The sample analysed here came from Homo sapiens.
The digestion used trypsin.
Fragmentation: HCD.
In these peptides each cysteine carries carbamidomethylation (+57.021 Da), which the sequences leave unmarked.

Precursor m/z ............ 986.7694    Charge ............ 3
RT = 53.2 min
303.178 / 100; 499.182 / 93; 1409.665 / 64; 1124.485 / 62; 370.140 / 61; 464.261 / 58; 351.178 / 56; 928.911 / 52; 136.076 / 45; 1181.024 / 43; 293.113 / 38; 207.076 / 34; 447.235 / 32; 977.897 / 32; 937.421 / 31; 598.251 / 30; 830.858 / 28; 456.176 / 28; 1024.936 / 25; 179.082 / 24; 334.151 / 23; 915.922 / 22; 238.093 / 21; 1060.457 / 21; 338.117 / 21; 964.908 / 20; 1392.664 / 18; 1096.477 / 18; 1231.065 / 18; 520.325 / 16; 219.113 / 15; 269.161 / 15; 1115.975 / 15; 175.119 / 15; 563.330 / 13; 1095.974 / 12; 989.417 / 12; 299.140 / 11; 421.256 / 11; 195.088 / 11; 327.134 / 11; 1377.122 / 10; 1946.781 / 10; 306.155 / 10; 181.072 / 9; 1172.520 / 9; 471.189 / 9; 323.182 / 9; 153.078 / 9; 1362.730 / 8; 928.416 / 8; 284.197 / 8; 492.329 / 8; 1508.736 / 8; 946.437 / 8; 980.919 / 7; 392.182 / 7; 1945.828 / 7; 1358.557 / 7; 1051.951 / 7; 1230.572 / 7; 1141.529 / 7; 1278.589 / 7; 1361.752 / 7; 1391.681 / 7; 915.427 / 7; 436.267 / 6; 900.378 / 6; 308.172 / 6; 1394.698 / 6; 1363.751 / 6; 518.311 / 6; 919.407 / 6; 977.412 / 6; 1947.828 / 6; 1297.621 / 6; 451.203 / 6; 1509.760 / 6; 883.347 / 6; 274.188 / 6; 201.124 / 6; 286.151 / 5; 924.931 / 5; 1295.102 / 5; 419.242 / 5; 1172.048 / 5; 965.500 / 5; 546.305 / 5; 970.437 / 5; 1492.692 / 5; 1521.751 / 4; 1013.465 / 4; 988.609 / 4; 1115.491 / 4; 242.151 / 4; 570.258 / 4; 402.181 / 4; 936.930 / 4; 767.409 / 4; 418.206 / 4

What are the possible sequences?
* [+43.0058]-YYEVLGAAATTDYNNNHEGREEDQR (prob. 0.99)

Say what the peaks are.
imm Y	136.076
y1	175.119
a1	179.082
b1	207.076
internal LGA	242.151
y2-17	286.151
internal YE	293.113
y2	303.178
b2	370.140
internal YEV	392.182
y3	418.206
a3	471.189
b3	499.182
a4	570.258
b4	598.251
y13(2+)	830.858
y16(2+)	989.417
y17(2+)	1024.936
y18-17(2+)	1051.951
y18(2+)	1060.457
y19(2+)	1095.974
y19(2+) iso1	1096.477
y20-17(2+)	1115.975
y20(2+)	1124.485
y21-17(2+)	1172.520
y21(2+)	1181.024

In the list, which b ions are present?
b1, b2, b3 and b4.

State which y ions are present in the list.
y1, y2, y3, y13, y16, y17, y18, y19, y20 and y21.

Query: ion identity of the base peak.
The peak at m/z 303.178 is the ion y2, which here means the last 2 residues (QR), charge 1+.

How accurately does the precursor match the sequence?
The calculated m/z is 986.7677, so the error is +1.7 ppm.